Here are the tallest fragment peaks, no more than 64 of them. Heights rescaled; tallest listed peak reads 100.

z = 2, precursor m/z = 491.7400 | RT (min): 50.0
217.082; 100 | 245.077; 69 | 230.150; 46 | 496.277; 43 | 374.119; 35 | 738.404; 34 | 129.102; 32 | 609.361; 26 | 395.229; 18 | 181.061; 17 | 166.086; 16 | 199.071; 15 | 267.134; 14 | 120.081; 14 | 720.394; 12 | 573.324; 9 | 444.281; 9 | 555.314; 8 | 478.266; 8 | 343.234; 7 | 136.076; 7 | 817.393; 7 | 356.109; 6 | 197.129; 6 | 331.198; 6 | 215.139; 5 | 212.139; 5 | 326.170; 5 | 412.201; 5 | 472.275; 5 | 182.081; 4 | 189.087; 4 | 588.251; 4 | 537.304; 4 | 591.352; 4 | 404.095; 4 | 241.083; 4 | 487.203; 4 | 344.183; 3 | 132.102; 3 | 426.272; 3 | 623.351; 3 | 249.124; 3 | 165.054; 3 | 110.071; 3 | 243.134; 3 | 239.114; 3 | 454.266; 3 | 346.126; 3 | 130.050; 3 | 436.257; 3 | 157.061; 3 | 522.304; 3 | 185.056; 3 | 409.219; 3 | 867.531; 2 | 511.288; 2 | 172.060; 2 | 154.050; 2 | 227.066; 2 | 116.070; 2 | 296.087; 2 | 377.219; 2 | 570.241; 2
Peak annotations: 120.081: immonium F; 166.086: y1; 197.129: int(IT-H2O); 212.139: int(TK-H2O); 215.139: int(IT); 217.082: a2; 227.066: b2-H2O; 230.150: int(TK); 243.134: int(EI); 245.077: b2; 249.124: y2-H2O; 267.134: y2; 326.170: int(EIT-H2O); 331.198: int(TKT); 343.234: int(ITK); 344.183: int(EIT); 346.126: a3; 356.109: b3-H2O; 374.119: b3; 377.219: y3-H2O; 395.229: y3; 444.281: int(ITKT); 472.275: int(EITK); 478.266: y4-H2O; 487.203: b4; 496.277: y4; 570.241: b5-H2O; 588.251: b5; 591.352: y5-H2O; 609.361: y5; 720.394: y6-H2O; 738.404: y6; 817.393: b7
Likeliest peptide: DEEITKTF
Confidence: 0.99
Modified residues: none | Chemical formula: C43H67N9O17 | Precursor error: -0.0 ppm | Explained intensity: 76% | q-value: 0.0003 | Observed mass: 981.465 Da

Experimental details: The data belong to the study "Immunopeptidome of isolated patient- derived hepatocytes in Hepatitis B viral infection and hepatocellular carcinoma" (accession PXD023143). Sample origin: Homo sapiens. No protease was used to prepare these peptides. Instrument: Orbitrap Fusion Lumos; fragmentation: HCD.